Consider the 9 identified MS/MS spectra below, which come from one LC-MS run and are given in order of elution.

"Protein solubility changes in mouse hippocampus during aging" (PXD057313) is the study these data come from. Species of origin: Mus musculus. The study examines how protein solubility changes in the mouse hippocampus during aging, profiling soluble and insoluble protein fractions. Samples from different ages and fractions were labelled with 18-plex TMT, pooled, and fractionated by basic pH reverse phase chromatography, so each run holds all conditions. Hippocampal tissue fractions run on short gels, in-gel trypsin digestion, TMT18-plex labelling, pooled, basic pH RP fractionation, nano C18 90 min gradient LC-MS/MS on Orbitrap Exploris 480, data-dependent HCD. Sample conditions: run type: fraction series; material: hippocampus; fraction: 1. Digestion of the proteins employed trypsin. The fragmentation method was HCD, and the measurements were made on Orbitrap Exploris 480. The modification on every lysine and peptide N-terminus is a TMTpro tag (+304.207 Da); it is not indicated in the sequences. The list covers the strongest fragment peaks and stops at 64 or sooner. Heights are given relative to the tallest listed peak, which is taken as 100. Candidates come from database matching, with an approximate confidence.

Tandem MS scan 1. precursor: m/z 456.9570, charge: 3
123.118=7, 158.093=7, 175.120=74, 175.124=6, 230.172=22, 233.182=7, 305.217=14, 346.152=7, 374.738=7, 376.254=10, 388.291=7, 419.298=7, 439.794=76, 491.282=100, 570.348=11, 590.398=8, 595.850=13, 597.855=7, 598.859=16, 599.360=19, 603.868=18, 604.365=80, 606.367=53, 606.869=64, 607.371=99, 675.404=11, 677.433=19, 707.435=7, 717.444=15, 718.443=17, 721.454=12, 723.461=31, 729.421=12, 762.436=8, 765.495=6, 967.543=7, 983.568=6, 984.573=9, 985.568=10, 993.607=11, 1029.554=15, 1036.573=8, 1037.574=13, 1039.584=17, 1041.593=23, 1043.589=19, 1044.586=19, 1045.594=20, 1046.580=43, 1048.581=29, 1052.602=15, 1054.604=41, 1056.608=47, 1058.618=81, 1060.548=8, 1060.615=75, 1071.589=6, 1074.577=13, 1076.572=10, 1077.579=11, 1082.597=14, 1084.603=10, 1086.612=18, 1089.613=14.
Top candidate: ADLASKR
Match confidence: 99%
Ions assigned:
123.118=7 ?, 158.093=7 y1-NH3, 175.120=74 y1, 175.124=6 ?, 230.172=22 ?, 233.182=7 ?, 305.217=14 cleaved tag, 346.152=7 ?, 374.738=7 y4-NH3 2+, 376.254=10 b1, 388.291=7 ?, 419.298=7 ?, 439.794=76 y5 2+, 491.282=100 b2, 570.348=11 ?, 590.398=8 y2-NH3, 595.850=13 ?, 597.855=7 ?, 598.859=16 ?, 599.360=19 ?, 603.868=18 ?, 604.365=80 b3, 606.367=53 ?, 606.869=64 ?, 607.371=99 ?, 675.404=11 b4, 677.433=19 y3-NH3, 707.435=7 ?, 717.444=15 ?, 718.443=17 ?, 721.454=12 ?, 723.461=31 ?, 729.421=12 ?, 762.436=8 b5, 765.495=6 y4, 967.543=7 ?, 983.568=6 ?, 984.573=9 ?, 985.568=10 ?, 993.607=11 y6, 1029.554=15 ?, 1036.573=8 ?, 1037.574=13 ?, 1039.584=17 ?, 1041.593=23 ?, 1043.589=19 ?, 1044.586=19 ?, 1045.594=20 ?, 1046.580=43 ?, 1048.581=29 ?, 1052.602=15 ?, 1054.604=41 ?, 1056.608=47 ?, 1058.618=81 ?, 1060.548=8 ?, 1060.615=75 ?, 1071.589=6 ?, 1074.577=13 ?, 1076.572=10 ?, 1077.579=11 ?, 1082.597=14 ?, 1084.603=10 ?, 1086.612=18 ?, 1089.613=14 ?.

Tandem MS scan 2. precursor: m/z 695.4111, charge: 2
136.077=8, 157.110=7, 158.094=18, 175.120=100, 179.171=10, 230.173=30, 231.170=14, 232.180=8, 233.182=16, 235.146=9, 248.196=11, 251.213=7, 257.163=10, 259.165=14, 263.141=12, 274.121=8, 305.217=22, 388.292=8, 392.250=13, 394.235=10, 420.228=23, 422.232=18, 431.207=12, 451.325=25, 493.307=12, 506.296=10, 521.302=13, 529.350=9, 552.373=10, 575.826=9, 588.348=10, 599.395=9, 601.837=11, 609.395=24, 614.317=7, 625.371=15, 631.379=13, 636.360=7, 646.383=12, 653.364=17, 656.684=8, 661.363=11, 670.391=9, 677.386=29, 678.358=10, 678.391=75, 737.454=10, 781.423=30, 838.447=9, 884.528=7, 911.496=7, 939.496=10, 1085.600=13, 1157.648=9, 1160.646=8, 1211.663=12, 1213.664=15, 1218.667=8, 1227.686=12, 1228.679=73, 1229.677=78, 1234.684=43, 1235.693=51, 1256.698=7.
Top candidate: SNFQGTK
Match confidence: 95%
Ions assigned:
136.077=8 ?, 157.110=7 ?, 158.094=18 ?, 175.120=100 ?, 179.171=10 ?, 230.173=30 ?, 231.170=14 ?, 232.180=8 ?, 233.182=16 ?, 235.146=9 ?, 248.196=11 ?, 251.213=7 ?, 257.163=10 ?, 259.165=14 ?, 263.141=12 ?, 274.121=8 ?, 305.217=22 cleaved tag, 388.292=8 ?, 392.250=13 b1, 394.235=10 ?, 420.228=23 ?, 422.232=18 ?, 431.207=12 ?, 451.325=25 y1, 493.307=12 ?, 506.296=10 b2, 521.302=13 ?, 529.350=9 ?, 552.373=10 y2, 575.826=9 ?, 588.348=10 ?, 599.395=9 ?, 601.837=11 ?, 609.395=24 y3, 614.317=7 ?, 625.371=15 a3, 631.379=13 ?, 636.360=7 ?, 646.383=12 ?, 653.364=17 b3, 656.684=8 ?, 661.363=11 ?, 670.391=9 ?, 677.386=29 ?, 678.358=10 ?, 678.391=75 ?, 737.454=10 y4, 781.423=30 b4, 838.447=9 b5, 884.528=7 y5, 911.496=7 a6, 939.496=10 b6, 1085.600=13 ?, 1157.648=9 ?, 1160.646=8 ?, 1211.663=12 ?, 1213.664=15 ?, 1218.667=8 ?, 1227.686=12 ?, 1228.679=73 ?, 1229.677=78 ?, 1234.684=43 ?, 1235.693=51 ?, 1256.698=7 ?.

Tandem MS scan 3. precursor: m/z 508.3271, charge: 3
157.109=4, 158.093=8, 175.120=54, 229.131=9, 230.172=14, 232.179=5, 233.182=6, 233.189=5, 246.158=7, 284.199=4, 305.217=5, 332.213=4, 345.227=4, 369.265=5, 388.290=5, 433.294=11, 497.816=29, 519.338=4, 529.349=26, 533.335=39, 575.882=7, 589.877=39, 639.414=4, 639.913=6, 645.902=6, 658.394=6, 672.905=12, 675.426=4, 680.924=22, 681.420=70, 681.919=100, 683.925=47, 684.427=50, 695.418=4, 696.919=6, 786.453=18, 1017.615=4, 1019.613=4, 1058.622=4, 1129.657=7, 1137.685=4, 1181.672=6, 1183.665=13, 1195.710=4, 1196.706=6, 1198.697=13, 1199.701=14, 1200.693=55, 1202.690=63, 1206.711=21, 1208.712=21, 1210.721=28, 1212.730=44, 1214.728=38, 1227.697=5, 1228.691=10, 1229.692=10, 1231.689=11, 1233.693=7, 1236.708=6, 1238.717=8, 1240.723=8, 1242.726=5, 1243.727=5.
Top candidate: KQEALVAR
Match confidence: 99%
Ions assigned:
157.109=4 y1-H2O, 158.093=8 y1-NH3, 175.120=54 y1, 229.131=9 y2-NH3, 230.172=14 ?, 232.179=5 ?, 233.182=6 ?, 233.189=5 ?, 246.158=7 y2, 284.199=4 internal ALV, 305.217=5 cleaved tag, 332.213=4 ?, 345.227=4 y3, 369.265=5 b1 2+, 388.290=5 ?, 433.294=11 b2 2+, 497.816=29 b3 2+, 519.338=4 ?, 529.349=26 y5, 533.335=39 b4 2+, 575.882=7 ?, 589.877=39 b5 2+, 639.414=4 b6 2+, 639.913=6 ?, 645.902=6 ?, 658.394=6 y6, 672.905=12 ?, 675.426=4 ?, 680.924=22 ?, 681.420=70 ?, 681.919=100 ?, 683.925=47 ?, 684.427=50 ?, 695.418=4 ?, 696.919=6 ?, 786.453=18 y7, 1017.615=4 ?, 1019.613=4 ?, 1058.622=4 ?, 1129.657=7 ?, 1137.685=4 ?, 1181.672=6 ?, 1183.665=13 ?, 1195.710=4 ?, 1196.706=6 ?, 1198.697=13 ?, 1199.701=14 ?, 1200.693=55 ?, 1202.690=63 ?, 1206.711=21 ?, 1208.712=21 ?, 1210.721=28 ?, 1212.730=44 ?, 1214.728=38 ?, 1227.697=5 ?, 1228.691=10 ?, 1229.692=10 ?, 1231.689=11 ?, 1233.693=7 ?, 1236.708=6 ?, 1238.717=8 ?, 1240.723=8 ?, 1242.726=5 ?, 1243.727=5 ?.

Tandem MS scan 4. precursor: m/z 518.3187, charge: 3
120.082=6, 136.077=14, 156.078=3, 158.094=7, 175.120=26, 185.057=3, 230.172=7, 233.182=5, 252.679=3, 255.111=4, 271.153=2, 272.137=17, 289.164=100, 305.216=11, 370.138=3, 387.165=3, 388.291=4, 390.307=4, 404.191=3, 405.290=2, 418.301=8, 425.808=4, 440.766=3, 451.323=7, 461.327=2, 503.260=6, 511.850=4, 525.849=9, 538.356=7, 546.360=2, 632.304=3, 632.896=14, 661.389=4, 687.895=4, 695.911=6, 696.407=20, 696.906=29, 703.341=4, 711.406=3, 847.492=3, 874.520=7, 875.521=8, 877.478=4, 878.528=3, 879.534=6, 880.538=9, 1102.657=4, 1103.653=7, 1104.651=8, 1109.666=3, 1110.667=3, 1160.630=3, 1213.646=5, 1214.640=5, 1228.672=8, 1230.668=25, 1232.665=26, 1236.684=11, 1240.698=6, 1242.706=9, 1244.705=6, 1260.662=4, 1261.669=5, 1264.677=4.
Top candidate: LKAEVDNR
Match confidence: 99%
Ions assigned:
120.082=6 ?, 136.077=14 ?, 156.078=3 ?, 158.094=7 y1-NH3, 175.120=26 y1, 185.057=3 ?, 230.172=7 ?, 233.182=5 ?, 252.679=3 ?, 255.111=4 ?, 271.153=2 y2-H2O, 272.137=17 y2-NH3, 289.164=100 y2, 305.216=11 cleaved tag, 370.138=3 ?, 387.165=3 y3-NH3, 388.291=4 ?, 390.307=4 a1, 404.191=3 y3, 405.290=2 ?, 418.301=8 b1, 425.808=4 b2 2+, 440.766=3 ?, 451.323=7 ?, 461.327=2 b3 2+, 503.260=6 y4, 511.850=4 ?, 525.849=9 b4 2+, 538.356=7 ?, 546.360=2 ?, 632.304=3 y5, 632.896=14 b6 2+, 661.389=4 ?, 687.895=4 ?, 695.911=6 ?, 696.407=20 ?, 696.906=29 ?, 703.341=4 y6, 711.406=3 ?, 847.492=3 ?, 874.520=7 ?, 875.521=8 ?, 877.478=4 ?, 878.528=3 ?, 879.534=6 ?, 880.538=9 ?, 1102.657=4 ?, 1103.653=7 ?, 1104.651=8 ?, 1109.666=3 ?, 1110.667=3 ?, 1160.630=3 ?, 1213.646=5 ?, 1214.640=5 ?, 1228.672=8 ?, 1230.668=25 ?, 1232.665=26 ?, 1236.684=11 ?, 1240.698=6 ?, 1242.706=9 ?, 1244.705=6 ?, 1260.662=4 ?, 1261.669=5 ?, 1264.677=4 ?.

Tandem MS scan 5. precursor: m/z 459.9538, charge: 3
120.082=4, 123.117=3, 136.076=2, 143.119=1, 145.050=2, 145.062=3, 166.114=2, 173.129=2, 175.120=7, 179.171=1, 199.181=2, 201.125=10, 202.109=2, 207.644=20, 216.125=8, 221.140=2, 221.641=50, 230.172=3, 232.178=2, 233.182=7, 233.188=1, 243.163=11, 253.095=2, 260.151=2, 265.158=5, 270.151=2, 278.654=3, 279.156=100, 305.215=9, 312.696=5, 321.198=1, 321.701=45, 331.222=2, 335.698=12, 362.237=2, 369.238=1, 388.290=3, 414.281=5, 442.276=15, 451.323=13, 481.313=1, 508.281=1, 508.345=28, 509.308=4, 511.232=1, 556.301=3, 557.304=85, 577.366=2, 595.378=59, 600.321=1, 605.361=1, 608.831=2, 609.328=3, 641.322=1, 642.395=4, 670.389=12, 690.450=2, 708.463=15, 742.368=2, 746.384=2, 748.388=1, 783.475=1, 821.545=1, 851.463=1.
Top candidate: HDILSGK
Match confidence: 99%
Ions assigned:
120.082=4 ?, 123.117=3 ?, 136.076=2 ?, 143.119=1 ?, 145.050=2 ?, 145.062=3 internal SG, 166.114=2 ?, 173.129=2 internal LS-CO, 175.120=7 ?, 179.171=1 ?, 199.181=2 ?, 201.125=10 internal LS, 202.109=2 ?, 207.644=20 ?, 216.125=8 ?, 221.140=2 ?, 221.641=50 b1 2+, 230.172=3 ?, 232.178=2 ?, 233.182=7 ?, 233.188=1 ?, 243.163=11 ?, 253.095=2 ?, 260.151=2 ?, 265.158=5 ?, 270.151=2 b2-H2O 2+, 278.654=3 ?, 279.156=100 b2 2+, 305.215=9 cleaved tag, 312.696=5 ?, 321.198=1 ?, 321.701=45 ?, 331.222=2 ?, 335.698=12 b3 2+, 362.237=2 ?, 369.238=1 ?, 388.290=3 ?, 414.281=5 a1, 442.276=15 b1, 451.323=13 y1, 481.313=1 ?, 508.281=1 ?, 508.345=28 y2, 509.308=4 ?, 511.232=1 ?, 556.301=3 ?, 557.304=85 b2, 577.366=2 y3-H2O, 595.378=59 y3, 600.321=1 ?, 605.361=1 ?, 608.831=2 ?, 609.328=3 ?, 641.322=1 ?, 642.395=4 a3, 670.389=12 b3, 690.450=2 y4-H2O, 708.463=15 y4, 742.368=2 ?, 746.384=2 ?, 748.388=1 ?, 783.475=1 b4, 821.545=1 y5, 851.463=1 ?.

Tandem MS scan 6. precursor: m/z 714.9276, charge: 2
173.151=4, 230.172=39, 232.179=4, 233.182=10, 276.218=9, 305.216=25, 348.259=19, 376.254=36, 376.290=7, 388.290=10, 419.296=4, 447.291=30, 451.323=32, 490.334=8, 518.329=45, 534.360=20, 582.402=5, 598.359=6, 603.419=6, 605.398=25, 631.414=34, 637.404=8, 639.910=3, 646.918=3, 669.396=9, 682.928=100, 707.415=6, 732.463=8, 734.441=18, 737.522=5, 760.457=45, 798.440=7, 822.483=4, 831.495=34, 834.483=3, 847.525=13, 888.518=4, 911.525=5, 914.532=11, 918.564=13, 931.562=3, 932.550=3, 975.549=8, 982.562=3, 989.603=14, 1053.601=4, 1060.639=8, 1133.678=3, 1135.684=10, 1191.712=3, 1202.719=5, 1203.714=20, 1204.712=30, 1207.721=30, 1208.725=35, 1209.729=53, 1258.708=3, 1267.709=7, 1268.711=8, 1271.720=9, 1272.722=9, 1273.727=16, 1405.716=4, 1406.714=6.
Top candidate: AAALEAM(+15.99)K
Match confidence: 99%
Ions assigned:
173.151=4 ?, 230.172=39 ?, 232.179=4 ?, 233.182=10 ?, 276.218=9 ?, 305.216=25 cleaved tag, 348.259=19 a1, 376.254=36 b1, 376.290=7 ?, 388.290=10 ?, 419.296=4 a2, 447.291=30 b2, 451.323=32 y1, 490.334=8 a3, 518.329=45 b3, 534.360=20 y2-CH4SO, 582.402=5 ?, 598.359=6 y2, 603.419=6 a4, 605.398=25 y3-CH4SO, 631.414=34 b4, 637.404=8 ?, 639.910=3 ?, 646.918=3 ?, 669.396=9 y3, 682.928=100 precursor-CH4SO 2+, 707.415=6 ?, 732.463=8 a5, 734.441=18 y4-CH4SO, 737.522=5 ?, 760.457=45 b5, 798.440=7 y4, 822.483=4 ?, 831.495=34 b6, 834.483=3 ?, 847.525=13 y5-CH4SO, 888.518=4 ?, 911.525=5 y5, 914.532=11 b7-CH4SO, 918.564=13 y6-CH4SO, 931.562=3 ?, 932.550=3 ?, 975.549=8 ?, 982.562=3 y6, 989.603=14 y7-CH4SO, 1053.601=4 y7, 1060.639=8 ?, 1133.678=3 ?, 1135.684=10 ?, 1191.712=3 ?, 1202.719=5 ?, 1203.714=20 ?, 1204.712=30 ?, 1207.721=30 ?, 1208.725=35 ?, 1209.729=53 ?, 1258.708=3 ?, 1267.709=7 ?, 1268.711=8 ?, 1271.720=9 ?, 1272.722=9 ?, 1273.727=16 ?, 1405.716=4 ?, 1406.714=6 ?.

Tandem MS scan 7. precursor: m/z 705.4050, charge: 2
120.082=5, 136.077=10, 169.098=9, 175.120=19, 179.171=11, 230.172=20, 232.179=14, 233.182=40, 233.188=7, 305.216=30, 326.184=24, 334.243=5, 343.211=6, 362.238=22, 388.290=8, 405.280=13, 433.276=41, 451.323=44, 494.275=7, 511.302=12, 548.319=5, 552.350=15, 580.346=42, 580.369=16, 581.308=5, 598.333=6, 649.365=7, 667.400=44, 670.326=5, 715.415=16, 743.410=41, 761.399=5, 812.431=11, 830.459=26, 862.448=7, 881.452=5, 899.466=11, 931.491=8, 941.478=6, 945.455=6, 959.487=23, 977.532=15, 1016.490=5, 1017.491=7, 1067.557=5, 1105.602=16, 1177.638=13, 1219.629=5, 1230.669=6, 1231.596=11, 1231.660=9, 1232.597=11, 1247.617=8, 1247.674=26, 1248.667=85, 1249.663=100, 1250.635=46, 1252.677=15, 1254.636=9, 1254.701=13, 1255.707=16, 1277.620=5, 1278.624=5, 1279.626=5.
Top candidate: GAFYSEK
Match confidence: 99%
Ions assigned:
120.082=5 immonium F, 136.077=10 immonium Y, 169.098=9 ?, 175.120=19 ?, 179.171=11 ?, 230.172=20 ?, 232.179=14 ?, 233.182=40 ?, 233.188=7 ?, 305.216=30 cleaved tag, 326.184=24 ?, 334.243=5 a1, 343.211=6 ?, 362.238=22 b1, 388.290=8 ?, 405.280=13 a2, 433.276=41 b2, 451.323=44 y1, 494.275=7 ?, 511.302=12 ?, 548.319=5 ?, 552.350=15 a3, 580.346=42 b3, 580.369=16 y2, 581.308=5 ?, 598.333=6 ?, 649.365=7 ?, 667.400=44 y3, 670.326=5 ?, 715.415=16 a4, 743.410=41 b4, 761.399=5 ?, 812.431=11 b5-H2O, 830.459=26 y4, 862.448=7 ?, 881.452=5 ?, 899.466=11 ?, 931.491=8 a6, 941.478=6 b6-H2O, 945.455=6 ?, 959.487=23 b6, 977.532=15 y5, 1016.490=5 ?, 1017.491=7 ?, 1067.557=5 ?, 1105.602=16 ?, 1177.638=13 ?, 1219.629=5 ?, 1230.669=6 ?, 1231.596=11 ?, 1231.660=9 ?, 1232.597=11 ?, 1247.617=8 ?, 1247.674=26 ?, 1248.667=85 ?, 1249.663=100 ?, 1250.635=46 ?, 1252.677=15 ?, 1254.636=9 ?, 1254.701=13 ?, 1255.707=16 ?, 1277.620=5 ?, 1278.624=5 ?, 1279.626=5 ?.
Likely also present: GWTYSPAPAR, charge 2, m/z 705.38; its peaks: 175.120 = y1, 343.211 = y3, 511.302 = y5, 548.319 = b2, 598.333 = y6, 649.365 = b3, 761.399 = y7, 862.448 = y8, 899.466 = b5, 1067.557 = b7

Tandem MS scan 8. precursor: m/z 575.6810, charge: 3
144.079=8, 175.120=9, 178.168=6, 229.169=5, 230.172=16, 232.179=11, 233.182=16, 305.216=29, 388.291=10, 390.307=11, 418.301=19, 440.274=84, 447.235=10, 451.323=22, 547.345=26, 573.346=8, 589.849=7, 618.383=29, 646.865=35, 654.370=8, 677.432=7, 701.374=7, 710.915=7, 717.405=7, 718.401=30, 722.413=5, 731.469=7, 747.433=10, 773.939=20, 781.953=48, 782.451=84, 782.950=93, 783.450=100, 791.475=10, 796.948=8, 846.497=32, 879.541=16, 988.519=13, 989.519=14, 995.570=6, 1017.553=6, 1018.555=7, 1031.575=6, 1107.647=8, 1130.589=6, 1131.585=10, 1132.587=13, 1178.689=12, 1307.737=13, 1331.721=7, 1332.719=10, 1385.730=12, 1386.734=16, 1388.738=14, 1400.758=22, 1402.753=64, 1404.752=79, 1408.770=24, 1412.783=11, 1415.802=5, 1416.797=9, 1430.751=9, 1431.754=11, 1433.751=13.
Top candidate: LEALDANSRK
Match confidence: 99%
Ions assigned:
144.079=8 ?, 175.120=9 ?, 178.168=6 ?, 229.169=5 ?, 230.172=16 ?, 232.179=11 ?, 233.182=16 ?, 305.216=29 cleaved tag, 388.291=10 ?, 390.307=11 a1, 418.301=19 b1, 440.274=84 y5 2+, 447.235=10 ?, 451.323=22 y1, 547.345=26 b2, 573.346=8 ?, 589.849=7 y8 2+, 618.383=29 b3, 646.865=35 ?, 654.370=8 y9 2+, 677.432=7 y3-NH3, 701.374=7 ?, 710.915=7 ?, 717.405=7 ?, 718.401=30 ?, 722.413=5 ?, 731.469=7 b4, 747.433=10 ?, 773.939=20 ?, 781.953=48 ?, 782.451=84 ?, 782.950=93 ?, 783.450=100 ?, 791.475=10 y4-NH3, 796.948=8 ?, 846.497=32 b5, 879.541=16 y5, 988.519=13 ?, 989.519=14 ?, 995.570=6 ?, 1017.553=6 ?, 1018.555=7 ?, 1031.575=6 b7, 1107.647=8 y7, 1130.589=6 ?, 1131.585=10 ?, 1132.587=13 ?, 1178.689=12 y8, 1307.737=13 y9, 1331.721=7 ?, 1332.719=10 ?, 1385.730=12 ?, 1386.734=16 ?, 1388.738=14 ?, 1400.758=22 ?, 1402.753=64 ?, 1404.752=79 ?, 1408.770=24 ?, 1412.783=11 ?, 1415.802=5 ?, 1416.797=9 ?, 1430.751=9 ?, 1431.754=11 ?, 1433.751=13 ?.

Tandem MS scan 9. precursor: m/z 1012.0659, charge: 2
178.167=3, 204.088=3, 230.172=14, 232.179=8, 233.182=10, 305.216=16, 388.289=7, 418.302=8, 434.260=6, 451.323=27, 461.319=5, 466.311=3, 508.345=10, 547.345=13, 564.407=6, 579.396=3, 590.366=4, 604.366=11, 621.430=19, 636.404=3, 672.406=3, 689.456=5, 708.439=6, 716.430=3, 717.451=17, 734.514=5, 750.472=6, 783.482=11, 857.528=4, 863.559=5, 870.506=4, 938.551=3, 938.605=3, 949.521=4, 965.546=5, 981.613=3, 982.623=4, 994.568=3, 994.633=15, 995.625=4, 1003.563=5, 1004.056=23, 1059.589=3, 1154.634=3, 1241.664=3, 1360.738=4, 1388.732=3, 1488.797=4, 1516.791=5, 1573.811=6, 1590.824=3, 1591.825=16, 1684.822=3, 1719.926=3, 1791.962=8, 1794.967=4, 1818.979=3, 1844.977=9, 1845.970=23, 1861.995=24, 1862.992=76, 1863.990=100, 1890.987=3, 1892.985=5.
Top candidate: REVFESTSFQGK
Match confidence: 90%
Ions assigned:
178.167=3 ?, 204.088=3 ?, 230.172=14 ?, 232.179=8 ?, 233.182=10 ?, 305.216=16 cleaved tag, 388.289=7 ?, 418.302=8 ?, 434.260=6 ?, 451.323=27 y1, 461.319=5 b1, 466.311=3 ?, 508.345=10 y2, 547.345=13 ?, 564.407=6 ?, 579.396=3 ?, 590.366=4 b2, 604.366=11 ?, 621.430=19 ?, 636.404=3 y3, 672.406=3 b3-NH3, 689.456=5 ?, 708.439=6 ?, 716.430=3 ?, 717.451=17 ?, 734.514=5 ?, 750.472=6 ?, 783.482=11 ?, 857.528=4 ?, 863.559=5 ?, 870.506=4 y5, 938.551=3 ?, 938.605=3 ?, 949.521=4 ?, 965.546=5 b5, 981.613=3 ?, 982.623=4 ?, 994.568=3 ?, 994.633=15 ?, 995.625=4 ?, 1003.563=5 ?, 1004.056=23 ?, 1059.589=3 ?, 1154.634=3 ?, 1241.664=3 ?, 1360.738=4 ?, 1388.732=3 ?, 1488.797=4 ?, 1516.791=5 ?, 1573.811=6 ?, 1590.824=3 ?, 1591.825=16 ?, 1684.822=3 ?, 1719.926=3 ?, 1791.962=8 ?, 1794.967=4 ?, 1818.979=3 ?, 1844.977=9 ?, 1845.970=23 ?, 1861.995=24 ?, 1862.992=76 ?, 1863.990=100 ?, 1890.987=3 ?, 1892.985=5 ?.